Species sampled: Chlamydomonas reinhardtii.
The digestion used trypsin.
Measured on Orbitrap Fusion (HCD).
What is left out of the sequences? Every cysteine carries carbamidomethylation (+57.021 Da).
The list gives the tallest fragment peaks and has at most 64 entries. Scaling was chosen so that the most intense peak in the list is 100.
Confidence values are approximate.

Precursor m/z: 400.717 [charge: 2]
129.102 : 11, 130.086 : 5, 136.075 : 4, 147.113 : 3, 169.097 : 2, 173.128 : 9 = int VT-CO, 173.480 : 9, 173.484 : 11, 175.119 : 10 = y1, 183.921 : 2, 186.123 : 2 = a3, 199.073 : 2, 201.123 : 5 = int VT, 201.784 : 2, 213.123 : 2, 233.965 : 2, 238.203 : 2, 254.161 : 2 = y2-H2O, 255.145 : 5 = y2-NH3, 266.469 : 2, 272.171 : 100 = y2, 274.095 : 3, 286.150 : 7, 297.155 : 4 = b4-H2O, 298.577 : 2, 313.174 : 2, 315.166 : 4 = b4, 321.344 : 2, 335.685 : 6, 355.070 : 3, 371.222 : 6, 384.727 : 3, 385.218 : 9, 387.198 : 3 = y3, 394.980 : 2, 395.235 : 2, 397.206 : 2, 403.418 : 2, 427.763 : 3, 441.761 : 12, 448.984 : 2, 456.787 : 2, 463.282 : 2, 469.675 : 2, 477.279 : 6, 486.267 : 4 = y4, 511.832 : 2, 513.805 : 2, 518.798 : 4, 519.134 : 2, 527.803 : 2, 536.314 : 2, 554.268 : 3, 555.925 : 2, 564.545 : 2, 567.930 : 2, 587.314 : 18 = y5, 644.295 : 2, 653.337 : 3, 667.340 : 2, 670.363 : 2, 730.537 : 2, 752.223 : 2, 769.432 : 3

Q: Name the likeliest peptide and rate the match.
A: GGVTVDPR (99%)

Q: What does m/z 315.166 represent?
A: m/z 315.166 is due to b4, that is, the first 4 residues (GGVT), charge 1+.